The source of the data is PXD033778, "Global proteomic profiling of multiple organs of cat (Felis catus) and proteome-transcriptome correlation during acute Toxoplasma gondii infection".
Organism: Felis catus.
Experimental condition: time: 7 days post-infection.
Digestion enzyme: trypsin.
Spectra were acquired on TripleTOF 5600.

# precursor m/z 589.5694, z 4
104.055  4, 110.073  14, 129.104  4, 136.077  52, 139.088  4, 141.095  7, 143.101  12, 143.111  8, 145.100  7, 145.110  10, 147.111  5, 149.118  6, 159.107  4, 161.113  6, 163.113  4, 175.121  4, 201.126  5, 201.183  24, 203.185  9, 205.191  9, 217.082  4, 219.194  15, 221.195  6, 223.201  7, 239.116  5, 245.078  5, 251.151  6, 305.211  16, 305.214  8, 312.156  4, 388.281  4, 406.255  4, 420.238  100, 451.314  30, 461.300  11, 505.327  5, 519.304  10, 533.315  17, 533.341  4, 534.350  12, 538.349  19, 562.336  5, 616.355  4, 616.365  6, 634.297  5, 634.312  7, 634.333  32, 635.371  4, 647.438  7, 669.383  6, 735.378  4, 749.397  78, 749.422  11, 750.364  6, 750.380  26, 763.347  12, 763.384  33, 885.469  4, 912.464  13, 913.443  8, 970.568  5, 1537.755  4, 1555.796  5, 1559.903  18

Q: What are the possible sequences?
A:
  [iTRAQ8plex]-DVDEVSSVLHTSIMSK[iTRAQ8plex] - 0.99

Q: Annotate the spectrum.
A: {"451.314": "y1", "538.349": "y2", "669.383": "y3", "970.568": "y6", "420.238": "b1", "519.304": "b2", "634.333": "b3", "763.384": "b4", "1555.796": "b12-H2O", "735.378": "a4", "104.055": "imm(M)", "110.073": "imm(H)", "305.211": "intact tag"}

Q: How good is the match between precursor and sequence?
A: We calculate m/z 589.5726, so the error is -5.4 ppm.